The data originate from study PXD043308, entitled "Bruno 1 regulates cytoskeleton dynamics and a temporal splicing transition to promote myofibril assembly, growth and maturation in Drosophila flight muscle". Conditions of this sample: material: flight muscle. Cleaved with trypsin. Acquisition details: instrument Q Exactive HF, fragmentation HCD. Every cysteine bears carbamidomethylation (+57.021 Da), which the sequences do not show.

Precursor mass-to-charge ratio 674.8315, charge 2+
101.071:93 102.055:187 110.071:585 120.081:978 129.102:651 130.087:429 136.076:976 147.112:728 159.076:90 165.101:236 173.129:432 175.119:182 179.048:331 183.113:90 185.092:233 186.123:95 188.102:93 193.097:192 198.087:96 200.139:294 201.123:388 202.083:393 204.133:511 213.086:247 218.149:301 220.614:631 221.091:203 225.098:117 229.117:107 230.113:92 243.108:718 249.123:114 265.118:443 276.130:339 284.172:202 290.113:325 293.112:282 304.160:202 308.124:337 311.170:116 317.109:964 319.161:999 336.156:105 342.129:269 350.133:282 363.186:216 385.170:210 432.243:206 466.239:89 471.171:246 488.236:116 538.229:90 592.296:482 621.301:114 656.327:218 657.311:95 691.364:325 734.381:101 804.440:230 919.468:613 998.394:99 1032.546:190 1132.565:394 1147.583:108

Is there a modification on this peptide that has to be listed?
No, none to report.

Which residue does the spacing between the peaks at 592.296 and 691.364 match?
Measured gap 99.068 versus residue mass 99.068: a match to valine (V).

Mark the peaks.
147.112 -> y1 +K, 363.186 -> y3 +TD, 592.296 -> y5 +TQ, 691.364 -> y6 +V, 804.440 -> y7 +L, 919.468 -> y8 +D, 1032.546 -> y9 +I, 1147.583 -> y10 +D, 202.083 -> b2 +SN, 317.109 -> b3 +D, 129.102 -> y1-H2O, 130.087 -> y1-NH3, 101.071 -> immonium Q

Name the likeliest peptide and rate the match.
SNDIDLVTQTDK
Assignment confidence: 0.99

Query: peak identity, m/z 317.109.
The peak at m/z 317.109 is assigned to b3, which represents the first 3 residues (SND), charge 1+.

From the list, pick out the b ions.
b2 and b3.

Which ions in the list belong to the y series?
y1, y3, y5, y6, y7, y8, y9 and y10.